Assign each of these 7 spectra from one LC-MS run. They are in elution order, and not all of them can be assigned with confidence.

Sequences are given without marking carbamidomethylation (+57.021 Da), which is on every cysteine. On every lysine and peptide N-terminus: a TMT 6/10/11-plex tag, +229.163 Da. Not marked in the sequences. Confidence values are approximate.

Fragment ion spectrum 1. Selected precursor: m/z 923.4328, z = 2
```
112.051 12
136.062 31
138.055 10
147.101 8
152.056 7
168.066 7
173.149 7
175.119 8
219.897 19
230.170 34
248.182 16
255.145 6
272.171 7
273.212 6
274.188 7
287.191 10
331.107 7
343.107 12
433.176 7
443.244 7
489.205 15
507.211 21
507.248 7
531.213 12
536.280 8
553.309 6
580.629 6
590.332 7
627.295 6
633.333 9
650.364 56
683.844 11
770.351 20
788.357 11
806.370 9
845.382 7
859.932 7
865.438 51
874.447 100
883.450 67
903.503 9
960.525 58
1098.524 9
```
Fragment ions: [(175.119, "y1"), (230.170, "cleaved tag"), (255.145, "y2-NH3"), (272.171, "y2"), (287.191, "b1"), (443.244, "b3-H3PO4"), (536.280, "y5-NH3"), (553.309, "y5"), (633.333, "y6-NH3"), (650.364, "y6"), (788.357, "b6-H3PO4"), (845.382, "b7-H3PO4"), (874.447, "p-H3PO4²⁺"), (903.503, "y9"), (960.525, "y10"), (1098.524, "b10-H3PO4")]
Suggested sequence: GSS[+79.9663]TEDGPGVPPPSPR
Confidence: weak, 55%
Alternative assignments: GS[+79.9663]STEDGPGVPPPSPR [very weak, 25%]; GSST[+79.9663]EDGPGVPPPSPR [very weak, 20%]
Too few site-determining ions to place the modification firmly.

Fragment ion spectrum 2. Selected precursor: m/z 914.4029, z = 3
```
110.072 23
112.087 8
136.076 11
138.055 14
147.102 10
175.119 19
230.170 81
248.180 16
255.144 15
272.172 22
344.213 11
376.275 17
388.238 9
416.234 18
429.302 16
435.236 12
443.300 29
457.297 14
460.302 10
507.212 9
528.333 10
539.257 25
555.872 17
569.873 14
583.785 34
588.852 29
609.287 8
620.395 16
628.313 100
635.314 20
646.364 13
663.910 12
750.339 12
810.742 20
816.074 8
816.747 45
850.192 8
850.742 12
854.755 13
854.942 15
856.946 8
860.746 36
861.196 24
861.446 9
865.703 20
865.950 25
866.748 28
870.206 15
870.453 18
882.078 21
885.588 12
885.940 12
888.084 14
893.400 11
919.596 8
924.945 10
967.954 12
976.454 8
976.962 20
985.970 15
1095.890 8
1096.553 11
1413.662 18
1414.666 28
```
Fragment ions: [(112.087, "immonium R-NH3"), (136.076, "immonium Y"), (175.119, "y1"), (230.170, "cleaved tag"), (255.144, "y2-NH3"), (272.172, "y2"), (388.238, "a2"), (416.234, "b2"), (435.236, "y3"), (583.785, "b9-H3PO4²⁺"), (628.313, "b4"), (635.314, "y5"), (750.339, "y6"), (1413.662, "y13-CH4SO"), (1414.666, "y13-CH4SO 13C")]
Suggested sequence: GEPDPERSS[+79.9663]PPM[+15.9949]LSADDAEYPR
Confidence: moderate, 70%
Alternative assignments: GEPDPERS[+79.9663]SPPM[+15.9949]LSADDAEYPR [very weak, 15%]
Too few site-determining ions to place the modification firmly.

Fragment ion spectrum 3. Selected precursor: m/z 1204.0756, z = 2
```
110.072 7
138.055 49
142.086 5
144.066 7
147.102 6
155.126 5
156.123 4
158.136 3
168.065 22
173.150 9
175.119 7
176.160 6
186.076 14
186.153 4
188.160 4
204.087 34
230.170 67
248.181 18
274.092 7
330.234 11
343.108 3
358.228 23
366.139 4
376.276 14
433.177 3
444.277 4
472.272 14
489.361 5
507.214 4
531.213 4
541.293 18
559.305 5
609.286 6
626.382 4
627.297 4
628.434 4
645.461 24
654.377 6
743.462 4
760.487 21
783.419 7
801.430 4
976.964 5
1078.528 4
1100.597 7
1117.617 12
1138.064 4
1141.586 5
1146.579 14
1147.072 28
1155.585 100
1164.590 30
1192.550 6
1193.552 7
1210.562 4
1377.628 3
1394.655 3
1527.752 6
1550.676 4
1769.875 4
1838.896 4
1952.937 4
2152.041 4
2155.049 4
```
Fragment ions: [(230.170, "cleaved tag"), (330.234, "a1"), (358.228, "b1"), (376.276, "y1"), (444.277, "a2"), (472.272, "b2"), (489.361, "y2"), (541.293, "b3-H3PO4"), (628.434, "y3-NH3"), (645.461, "y3"), (654.377, "b4-H3PO4"), (743.462, "y4-NH3"), (760.487, "y4"), (783.419, "b5-H3PO4"), (1100.597, "y7-NH3"), (1117.617, "y7"), (1192.550, "b8-H3PO4"), (1193.552, "b8-H3PO4 13C")]
Suggested sequence: QNS[+79.9663]LEYMDQNDDRLK
Confidence: strong, 90%
Alternative assignments: QNSLEY[+79.9663]MDQNDDRLK [very weak, 10%]
Too few site-determining ions to place the modification firmly.

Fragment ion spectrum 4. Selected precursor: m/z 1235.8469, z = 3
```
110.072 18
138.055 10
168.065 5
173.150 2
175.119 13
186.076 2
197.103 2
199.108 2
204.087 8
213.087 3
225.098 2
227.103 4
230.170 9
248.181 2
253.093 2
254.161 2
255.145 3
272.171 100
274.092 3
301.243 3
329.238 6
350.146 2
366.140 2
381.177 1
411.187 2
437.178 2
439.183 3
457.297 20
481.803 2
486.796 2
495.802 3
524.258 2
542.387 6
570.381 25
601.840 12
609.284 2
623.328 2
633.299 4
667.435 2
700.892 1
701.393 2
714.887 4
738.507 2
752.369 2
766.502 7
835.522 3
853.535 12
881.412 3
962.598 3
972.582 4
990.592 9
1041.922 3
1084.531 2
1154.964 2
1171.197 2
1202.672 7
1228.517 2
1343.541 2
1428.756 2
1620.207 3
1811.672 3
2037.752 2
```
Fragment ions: [(110.072, "immonium H"), (175.119, "y1"), (197.103, "int SH-CO"), (199.108, "int PE-CO"), (213.087, "int PD"), (225.098, "int SH"), (227.103, "int PE"), (230.170, "cleaved tag"), (253.093, "int HD"), (254.161, "y2-H2O"), (255.145, "y2-NH3"), (272.171, "y2"), (301.243, "a1"), (329.238, "b1"), (350.146, "int HPD"), (437.178, "int SHPD"), (439.183, "int PDPE"), (457.297, "b2"), (486.796, "b7-H2O²⁺"), (495.802, "b7²⁺"), (524.258, "y4"), (542.387, "a3"), (570.381, "b3"), (601.840, "b9²⁺"), (623.328, "y5"), (633.299, "int PVSHPD"), (667.435, "b4"), (714.887, "b11²⁺"), (738.507, "a5"), (752.369, "y6"), (766.502, "b5"), (835.522, "b6-H2O"), (853.535, "b6"), (881.412, "y7"), (962.598, "a7"), (972.582, "b7-H2O"), (990.592, "b7"), (1202.672, "b9"), (1228.517, "y10-H3PO4"), (1343.541, "y11-H3PO4"), (1428.756, "b11")]
Suggested sequence: VQIPVSHPDPEPVS[+79.9663]DNEDDS[+79.9663]YDEEVHDPR
Confidence: strong, 90%
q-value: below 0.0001

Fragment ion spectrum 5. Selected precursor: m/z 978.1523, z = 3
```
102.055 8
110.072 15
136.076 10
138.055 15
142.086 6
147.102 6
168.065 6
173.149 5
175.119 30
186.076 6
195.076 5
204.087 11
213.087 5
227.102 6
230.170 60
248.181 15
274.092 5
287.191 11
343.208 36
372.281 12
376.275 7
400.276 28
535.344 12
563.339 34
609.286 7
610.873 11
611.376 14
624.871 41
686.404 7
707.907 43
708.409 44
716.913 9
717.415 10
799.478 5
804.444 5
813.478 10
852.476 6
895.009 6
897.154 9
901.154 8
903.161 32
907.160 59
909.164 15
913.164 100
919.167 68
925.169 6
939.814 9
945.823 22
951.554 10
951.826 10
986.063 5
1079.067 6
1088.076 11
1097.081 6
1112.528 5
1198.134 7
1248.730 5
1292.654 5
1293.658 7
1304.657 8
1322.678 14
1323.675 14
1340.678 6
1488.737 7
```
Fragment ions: [(136.076, "immonium Y"), (175.119, "y1"), (230.170, "cleaved tag"), (287.191, "b1"), (343.208, "y3"), (372.281, "a2"), (400.276, "b2"), (535.344, "a3"), (563.339, "b3"), (624.871, "b8²⁺"), (686.404, "int PGSSK"), (707.907, "b10-H3PO4²⁺"), (708.409, "b10-H3PO4²⁺ 13C"), (717.415, "b5"), (804.444, "b6"), (1112.528, "y10-H3PO4"), (1248.730, "b8"), (1322.678, "y12-H3PO4"), (1323.675, "y12-H3PO4 13C")]
Suggested sequence: GLYPGSSKPS[+79.9663]PIYISSYSS[+79.9663]PAR
Confidence: weak, 40%
Alternative assignments: GLYPGSSKPS[+79.9663]PIYIS[+79.9663]SYSSPAR [very weak, 25%]; GLYPGSSKPS[+79.9663]PIYISS[+79.9663]YSSPAR [very weak, 15%]; GLYPGSSKPS[+79.9663]PIYISSYS[+79.9663]SPAR [very weak, 5%]
Too few site-determining ions to place the modification firmly.

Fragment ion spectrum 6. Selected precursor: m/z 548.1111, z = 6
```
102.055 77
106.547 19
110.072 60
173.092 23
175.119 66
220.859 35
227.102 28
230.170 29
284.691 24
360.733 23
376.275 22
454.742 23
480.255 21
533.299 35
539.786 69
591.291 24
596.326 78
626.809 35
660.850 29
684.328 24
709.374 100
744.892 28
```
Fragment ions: [(102.055, "immonium E"), (173.092, "int AT"), (175.119, "y1"), (227.102, "int PE"), (230.170, "cleaved tag"), (284.691, "b3-H3PO4²⁺"), (454.742, "b5²⁺"), (539.786, "y9²⁺"), (591.291, "b8²⁺"), (596.326, "y10²⁺"), (626.809, "b9²⁺"), (660.850, "y11²⁺"), (709.374, "y12²⁺"), (744.892, "y13²⁺")]
Suggested sequence: RLS[+79.9663]LESEGANEGATAAPELSALEEAFRR
Confidence: strong, 85%
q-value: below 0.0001

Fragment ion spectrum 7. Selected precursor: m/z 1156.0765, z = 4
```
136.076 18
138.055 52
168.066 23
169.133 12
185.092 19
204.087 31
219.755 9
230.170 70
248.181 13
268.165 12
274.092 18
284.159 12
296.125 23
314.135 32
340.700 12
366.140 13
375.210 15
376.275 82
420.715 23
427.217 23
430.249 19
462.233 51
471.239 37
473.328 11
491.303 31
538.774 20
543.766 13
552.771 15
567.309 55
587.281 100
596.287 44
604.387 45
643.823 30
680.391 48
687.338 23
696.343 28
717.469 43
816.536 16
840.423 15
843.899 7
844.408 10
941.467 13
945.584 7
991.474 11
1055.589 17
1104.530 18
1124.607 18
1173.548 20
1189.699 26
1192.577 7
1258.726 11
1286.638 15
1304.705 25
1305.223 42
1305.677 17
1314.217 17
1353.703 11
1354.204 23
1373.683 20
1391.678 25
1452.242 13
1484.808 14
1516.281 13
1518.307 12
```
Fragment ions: [(136.076, "immonium Y"), (185.092, "int SP"), (230.170, "cleaved tag"), (268.165, "int PVA"), (284.159, "b3²⁺"), (296.125, "int PSE-H2O"), (314.135, "int PSE"), (340.700, "b4²⁺"), (376.275, "y1"), (420.715, "b5²⁺"), (427.217, "int PSEL"), (430.249, "b2"), (462.233, "b6-H2O²⁺"), (471.239, "b6²⁺"), (491.303, "y2"), (543.766, "b7-H2O²⁺"), (552.771, "b7²⁺"), (567.309, "b3"), (587.281, "b8-H2O²⁺"), (596.287, "b8²⁺"), (604.387, "y3"), (643.823, "b9-H2O²⁺"), (680.391, "b4"), (687.338, "b10-H2O²⁺"), (696.343, "b10²⁺"), (717.469, "y4"), (816.536, "y5"), (840.423, "b5"), (843.899, "b13-H2O²⁺"), (844.408, "b13-H2O²⁺ 13C"), (941.467, "b6"), (945.584, "y6"), (1104.530, "b7"), (1173.548, "b8-H2O"), (1189.699, "y8"), (1258.726, "y9-H3PO4"), (1286.638, "b9-H2O"), (1353.703, "y20-H3PO4²⁺"), (1354.204, "y20-H3PO4²⁺ 13C"), (1373.683, "b10-H2O"), (1391.678, "b10"), (1484.808, "y11-H3PO4")]
Suggested sequence: AEHICTYSLSPSELPVASVEKDS[+79.9663]PES[+79.9663]PFEVIIDK
Confidence: very weak, 30%
Alternative assignments: AEHICTYSLSPS[+79.9663]ELPVASVEKDSPES[+79.9663]PFEVIIDK [very weak, 20%]; AEHICTYS[+79.9663]LSPSELPVASVEKDSPES[+79.9663]PFEVIIDK [very weak, 20%]; AEHICTYSLSPSELPVAS[+79.9663]VEKDSPES[+79.9663]PFEVIIDK [very weak, 10%]
Too few site-determining ions to place the modification firmly.

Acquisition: This sample is of Mus musculus origin. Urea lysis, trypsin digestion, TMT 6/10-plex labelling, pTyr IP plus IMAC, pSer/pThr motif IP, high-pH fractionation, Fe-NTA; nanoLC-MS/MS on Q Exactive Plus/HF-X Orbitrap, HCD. Experimental condition: method: TMT labelled, phosphopeptide enrichment, LC-MS/MS. Digested with trypsin. Fragmentation was done with HCD.